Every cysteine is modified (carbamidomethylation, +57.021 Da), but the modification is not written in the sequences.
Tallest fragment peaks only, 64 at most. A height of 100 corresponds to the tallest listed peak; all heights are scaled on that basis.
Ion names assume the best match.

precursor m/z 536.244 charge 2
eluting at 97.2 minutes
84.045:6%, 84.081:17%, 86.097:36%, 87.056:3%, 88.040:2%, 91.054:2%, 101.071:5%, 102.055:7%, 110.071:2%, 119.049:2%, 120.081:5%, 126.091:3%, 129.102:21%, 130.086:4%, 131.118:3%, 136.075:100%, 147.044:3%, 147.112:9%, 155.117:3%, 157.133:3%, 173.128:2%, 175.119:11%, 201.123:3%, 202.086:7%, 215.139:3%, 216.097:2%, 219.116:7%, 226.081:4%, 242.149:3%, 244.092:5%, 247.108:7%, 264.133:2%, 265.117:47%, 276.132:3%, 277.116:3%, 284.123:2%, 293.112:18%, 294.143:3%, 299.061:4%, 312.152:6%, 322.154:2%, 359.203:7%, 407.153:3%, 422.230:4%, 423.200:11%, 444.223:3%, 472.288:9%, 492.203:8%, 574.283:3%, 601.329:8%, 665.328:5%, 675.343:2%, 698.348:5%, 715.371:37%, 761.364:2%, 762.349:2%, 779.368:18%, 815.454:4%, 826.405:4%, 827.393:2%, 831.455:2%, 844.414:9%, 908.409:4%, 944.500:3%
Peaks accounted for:
ion	m/z
Imm-E-H2O	84.05
Imm-L/I	86.10
Imm-N	87.06
Imm-E	102.06
Imm-Y	136.08
y1	175.12
int LT	215.14
int EN-CO	216.10
int EN-H2O	226.08
int EN	244.09
a2	265.12
b2	293.11
y2	322.15
y3-CH4SO	359.20
b3	407.15
y3	423.20
y4-CH4SO	472.29
y5-CH4SO	601.33
y5	665.33
y6-CH4SO	715.37
y6-H2O	761.36
y6-NH3	762.35
y6	779.37
y7-CH4SO	844.41
y7	908.41
Shortlist:
#1 YENELTM(ox)R (0.99)
Calculated monoisotopic mass: 1070.4703 Da
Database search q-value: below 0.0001
Neutral mass: 1070.473 Da
Order not shown by the fragments: E4-L5

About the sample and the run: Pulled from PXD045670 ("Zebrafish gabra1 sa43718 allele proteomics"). The sample material stems from Danio rerio. Sample details: material: whole brain homogenate. Proteins were subjected to digestion with trypsin. The peptides were measured on Q Exactive.